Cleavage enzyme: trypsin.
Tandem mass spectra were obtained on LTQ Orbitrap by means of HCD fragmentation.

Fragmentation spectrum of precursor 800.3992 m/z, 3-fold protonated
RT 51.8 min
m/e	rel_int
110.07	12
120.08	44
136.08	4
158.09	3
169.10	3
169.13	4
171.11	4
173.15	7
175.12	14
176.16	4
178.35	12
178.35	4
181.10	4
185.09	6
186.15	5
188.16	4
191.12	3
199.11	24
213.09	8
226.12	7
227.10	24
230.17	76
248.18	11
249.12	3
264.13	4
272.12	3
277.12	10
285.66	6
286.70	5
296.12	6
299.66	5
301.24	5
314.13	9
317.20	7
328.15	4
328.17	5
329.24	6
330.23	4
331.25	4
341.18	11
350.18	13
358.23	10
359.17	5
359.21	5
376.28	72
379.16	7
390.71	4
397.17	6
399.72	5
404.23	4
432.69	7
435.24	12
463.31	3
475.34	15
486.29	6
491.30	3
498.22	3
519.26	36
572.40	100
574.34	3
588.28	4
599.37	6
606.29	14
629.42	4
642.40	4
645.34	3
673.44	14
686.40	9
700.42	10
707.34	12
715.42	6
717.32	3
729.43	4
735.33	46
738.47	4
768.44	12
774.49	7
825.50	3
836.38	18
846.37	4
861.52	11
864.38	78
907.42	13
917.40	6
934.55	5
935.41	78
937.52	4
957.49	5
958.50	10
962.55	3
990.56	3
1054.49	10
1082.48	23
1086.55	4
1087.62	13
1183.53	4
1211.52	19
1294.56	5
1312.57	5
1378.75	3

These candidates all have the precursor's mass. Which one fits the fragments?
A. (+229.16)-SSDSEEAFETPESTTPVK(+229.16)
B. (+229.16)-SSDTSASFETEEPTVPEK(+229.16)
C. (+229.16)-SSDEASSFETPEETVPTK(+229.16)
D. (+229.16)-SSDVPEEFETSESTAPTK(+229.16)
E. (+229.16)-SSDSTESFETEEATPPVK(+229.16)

Candidate A.

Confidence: 0.99
Interpreted peaks: 120.08 immonium F | 171.11 int TP-CO | 181.10 int TP-H2O | 199.11 int TP | 227.10 int PE | 230.17 intact tag | 249.12 int FE-CO | 277.12 int FE | 286.70 y3²⁺ | 296.12 int PES-H2O | 314.13 int PES | 317.20 b1 | 328.15 int ETP | 376.28 y1 | 404.23 b2 | 475.34 y2 | 519.26 b3 | 572.40 y3 | 588.28 b4-H2O | 606.29 b4 | 673.44 y4 | 707.34 a5 | 717.32 b5-H2O | 735.33 b5 | 774.49 y5 | 836.38 a6 | 846.37 b6-H2O | 861.52 y6 | 864.38 b6 | 907.42 a7 | 917.40 b7-H2O | 935.41 b7 | 990.56 y7 | 1054.49 a8 | 1082.48 b8 | 1087.62 y8 | 1183.53 a9 | 1211.52 b9 | 1294.56 b10-H2O | 1312.57 b10